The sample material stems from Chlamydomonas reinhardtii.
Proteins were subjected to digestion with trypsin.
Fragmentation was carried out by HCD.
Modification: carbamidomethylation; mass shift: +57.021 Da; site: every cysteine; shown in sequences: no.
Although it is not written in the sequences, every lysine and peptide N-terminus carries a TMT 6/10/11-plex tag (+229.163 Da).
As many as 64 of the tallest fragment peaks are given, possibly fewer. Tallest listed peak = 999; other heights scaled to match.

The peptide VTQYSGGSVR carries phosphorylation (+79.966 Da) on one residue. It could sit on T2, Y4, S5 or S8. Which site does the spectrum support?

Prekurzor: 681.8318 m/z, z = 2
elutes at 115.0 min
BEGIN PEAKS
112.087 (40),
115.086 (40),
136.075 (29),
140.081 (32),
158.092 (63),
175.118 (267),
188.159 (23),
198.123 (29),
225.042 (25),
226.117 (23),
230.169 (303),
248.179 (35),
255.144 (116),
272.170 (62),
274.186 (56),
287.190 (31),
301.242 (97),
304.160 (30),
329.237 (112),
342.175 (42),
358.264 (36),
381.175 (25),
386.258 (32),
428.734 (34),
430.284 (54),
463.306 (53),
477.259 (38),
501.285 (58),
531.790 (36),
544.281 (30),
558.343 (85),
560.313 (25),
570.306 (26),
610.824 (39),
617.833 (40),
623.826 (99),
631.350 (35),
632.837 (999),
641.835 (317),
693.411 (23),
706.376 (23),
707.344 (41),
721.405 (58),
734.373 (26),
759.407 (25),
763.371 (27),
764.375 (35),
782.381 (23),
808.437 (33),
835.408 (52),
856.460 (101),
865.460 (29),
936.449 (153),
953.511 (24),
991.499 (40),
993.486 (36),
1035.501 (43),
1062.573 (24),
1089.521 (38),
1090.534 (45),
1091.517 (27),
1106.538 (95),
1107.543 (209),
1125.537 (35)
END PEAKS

Position of the modification: S8. Written out: VTQYSGGS(+79.97)VR. Putting the modification on S8 matches b5 at 808.437 and b6 at 865.460; putting it on S5 does not. S8, not Y4, is consistent with b4 at 721.405, b5 at 808.437 and b6 at 865.460. Ion(s) b2 at 430.284, b3 at 558.343 and b4 at 721.405: match for S8, no match for T2.

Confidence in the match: near certain, 98%
Assignments:
112.09	immonium R-NH3
136.08	immonium Y
158.09	y1-NH3
175.12	y1
230.17	tag ion
274.19	y2
301.24	a1
329.24	b1
430.28	b2
544.28	y6-H3PO4
558.34	b3
632.84	p-H3PO4++
693.41	a4
707.34	y7-H3PO4
721.41	b4
808.44	b5
835.41	y8-H3PO4
865.46	b6
936.45	y9-H3PO4
991.50	b8-H3PO4